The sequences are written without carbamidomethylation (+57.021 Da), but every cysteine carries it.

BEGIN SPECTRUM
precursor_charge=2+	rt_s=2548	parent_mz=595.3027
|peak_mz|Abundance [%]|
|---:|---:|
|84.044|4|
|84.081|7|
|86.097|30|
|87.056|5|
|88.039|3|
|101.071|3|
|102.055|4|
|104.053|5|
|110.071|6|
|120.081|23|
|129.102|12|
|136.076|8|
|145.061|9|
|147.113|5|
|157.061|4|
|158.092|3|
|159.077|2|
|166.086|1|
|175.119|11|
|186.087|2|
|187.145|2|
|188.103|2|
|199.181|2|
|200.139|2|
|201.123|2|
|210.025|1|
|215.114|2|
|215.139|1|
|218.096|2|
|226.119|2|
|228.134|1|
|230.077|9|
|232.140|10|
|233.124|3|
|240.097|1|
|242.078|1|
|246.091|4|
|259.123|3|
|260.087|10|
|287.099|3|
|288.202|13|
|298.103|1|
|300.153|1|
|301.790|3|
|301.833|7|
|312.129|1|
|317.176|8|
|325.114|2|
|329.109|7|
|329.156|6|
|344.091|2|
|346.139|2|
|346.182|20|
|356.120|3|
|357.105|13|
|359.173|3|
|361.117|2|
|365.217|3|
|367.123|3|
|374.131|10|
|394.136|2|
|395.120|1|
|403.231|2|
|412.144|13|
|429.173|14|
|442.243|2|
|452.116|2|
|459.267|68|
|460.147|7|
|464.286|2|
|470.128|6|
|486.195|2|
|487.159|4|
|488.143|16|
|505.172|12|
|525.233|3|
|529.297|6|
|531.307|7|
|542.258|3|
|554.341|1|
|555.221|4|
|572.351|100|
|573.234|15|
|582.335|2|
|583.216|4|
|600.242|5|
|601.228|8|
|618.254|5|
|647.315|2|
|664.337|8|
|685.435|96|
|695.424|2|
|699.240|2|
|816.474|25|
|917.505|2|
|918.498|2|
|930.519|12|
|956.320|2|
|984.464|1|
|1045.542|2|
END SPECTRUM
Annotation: y1 +R 175.119, y2 +G 232.140, y3 +N 346.182, y4 +L 459.267, y5 +I 572.351, y6 +L 685.435, y7 +M 816.474, y8 +N 930.519, y9 +D 1045.542, b2 +SG 145.061, b3 +D 260.087, b4 +N 374.131, b5 +M 505.172, b6 +L 618.254, y1-17 158.092, y2-17 215.114, y3-17 329.156, y4-17 442.243, b3-18 242.078, b4-18 356.120, b4-17 357.105, b5-18 487.159, b5-17 488.143, b6-18 600.242, b6-17 601.228, LN-28 internal 200.139, NM-28 internal 218.096, LN internal 228.134, DN internal 230.077, NM internal 246.091, GDN internal 287.099, NML internal 359.173, DNM internal 361.117, imm L/I 86.097, imm N 87.056, imm D 88.039, imm M 104.053
Peptide: SGDNMLILNGR
Conf.: 99%
Competing matches: nothing close
Precursor error: -1.1 ppm
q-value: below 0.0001
Protein match: UDP-glucose:glycoprotein glucosyltransferase (SMACR_03536, A0A8S9A3Y6)
Residues: 800-810
Protein's organism: Sordaria macrospora
Precursor neutral mass: 1188.591 Da
Residues whose order the peaks leave open: S1-G2

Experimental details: The biological material was derived from Sordaria macrospora. Sample conditions: strain: R19027 (wild type); genotype: wild type; genome: PRJNA391581; material: mycelium; time: 7 days; medium: BMM liquid medium; method: trypsin digestion, pH 8. Digestion: trypsin.